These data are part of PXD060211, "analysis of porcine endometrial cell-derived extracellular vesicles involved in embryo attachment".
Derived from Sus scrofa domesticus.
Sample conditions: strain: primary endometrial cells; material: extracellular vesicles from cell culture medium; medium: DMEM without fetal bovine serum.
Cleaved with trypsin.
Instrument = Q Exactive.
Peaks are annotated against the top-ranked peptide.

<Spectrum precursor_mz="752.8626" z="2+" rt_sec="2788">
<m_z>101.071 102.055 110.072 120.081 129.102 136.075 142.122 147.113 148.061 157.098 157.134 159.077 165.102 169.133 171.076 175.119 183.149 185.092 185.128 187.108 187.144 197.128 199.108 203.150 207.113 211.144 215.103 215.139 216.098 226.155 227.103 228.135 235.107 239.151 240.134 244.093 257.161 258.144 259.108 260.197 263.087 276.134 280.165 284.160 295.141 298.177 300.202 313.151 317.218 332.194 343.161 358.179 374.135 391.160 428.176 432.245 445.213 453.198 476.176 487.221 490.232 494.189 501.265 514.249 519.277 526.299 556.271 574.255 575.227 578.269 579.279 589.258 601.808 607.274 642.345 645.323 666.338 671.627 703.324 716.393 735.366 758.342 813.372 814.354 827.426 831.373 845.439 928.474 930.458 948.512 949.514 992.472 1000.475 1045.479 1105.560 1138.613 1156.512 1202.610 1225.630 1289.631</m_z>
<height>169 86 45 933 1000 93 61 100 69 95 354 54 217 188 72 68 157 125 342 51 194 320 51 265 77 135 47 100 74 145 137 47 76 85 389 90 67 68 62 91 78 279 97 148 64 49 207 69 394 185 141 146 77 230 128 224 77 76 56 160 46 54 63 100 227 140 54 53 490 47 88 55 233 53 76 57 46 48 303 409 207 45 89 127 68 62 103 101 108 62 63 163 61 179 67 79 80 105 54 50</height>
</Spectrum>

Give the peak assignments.
y1 148.061, y2 263.087, y5 575.227, y6 703.324, y7 831.373, y8 930.458, y9 1045.479, b2 185.128, b3 332.194, y6-H2O^2+ 343.161, y7-H2O 813.372, y7-NH3 814.354, y10-NH3 1156.512, y10-H2O^2+ 578.269, b11-NH3 1225.630, a2 157.134, internal-PSQ-H2O 295.141, internal-PSQ 313.151, internal-FQD 391.160, internal-PSQD 428.176, internal-FQDV 490.232, imm. Q 101.071, imm. E 102.055, imm. F 120.081

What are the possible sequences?
ALFQDVQKPSQDE
ID confidence: 0.90

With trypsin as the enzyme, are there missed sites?
Zero missed sites.

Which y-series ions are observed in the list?
y1, y2, y5, y6, y7, y8 and y9.

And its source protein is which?
Ferritin (A0A4X1VYT5), residues 187 to 199; the same sequence is also encoded elsewhere (other genes: 4).

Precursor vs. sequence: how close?
Computed m/z 752.8675, giving -6.6 ppm error.